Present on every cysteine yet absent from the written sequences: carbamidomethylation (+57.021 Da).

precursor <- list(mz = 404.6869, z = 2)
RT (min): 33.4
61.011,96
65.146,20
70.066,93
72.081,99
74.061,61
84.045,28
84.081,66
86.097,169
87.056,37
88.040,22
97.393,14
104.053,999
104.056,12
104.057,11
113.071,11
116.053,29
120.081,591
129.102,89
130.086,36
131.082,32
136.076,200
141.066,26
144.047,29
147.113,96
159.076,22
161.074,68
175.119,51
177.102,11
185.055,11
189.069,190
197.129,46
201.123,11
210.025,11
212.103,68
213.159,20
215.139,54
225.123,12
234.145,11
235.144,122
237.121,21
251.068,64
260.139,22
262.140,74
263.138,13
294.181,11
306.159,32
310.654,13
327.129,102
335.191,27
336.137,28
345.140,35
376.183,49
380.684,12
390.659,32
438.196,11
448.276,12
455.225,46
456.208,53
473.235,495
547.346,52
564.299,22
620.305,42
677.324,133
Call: MGFPNDK (0.99)
PTMs: none
Molecular formula: C35H53N9O11S
Monoisotopic mass: 807.3585 Da
Mass error: +0.9 ppm
Bond coverage: 6 of 6
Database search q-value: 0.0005
Precursor neutral mass: 807.359 Da
Termini: one end was not made by the enzyme
Peak annotations:
m/z 70.066: imm P
m/z 84.081: imm K-NH3
m/z 87.056: imm N
m/z 88.040: imm D
m/z 104.053: imm M
m/z 120.081: imm F
m/z 129.102: y1-H2O
m/z 130.086: y1-NH3
m/z 147.113: y1
m/z 161.074: a2
m/z 189.069: b2
m/z 212.103: internal PN
m/z 237.121: y4^2
m/z 262.140: y2
m/z 310.654: y5^2
m/z 327.129: internal PND
m/z 336.137: b3
m/z 376.183: y3
m/z 455.225: y4-H2O
m/z 456.208: y4-NH3
m/z 473.235: y4
m/z 620.305: y5
m/z 677.324: y6

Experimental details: The sample originates from Porites lobata. Recorded for this sample: material: coral fragment; extract: host S9 post-mitochondrial protein fraction, tryptic digest. Proteolysis: trypsin. Tandem mass spectra were obtained on Q Exactive by means of HCD fragmentation.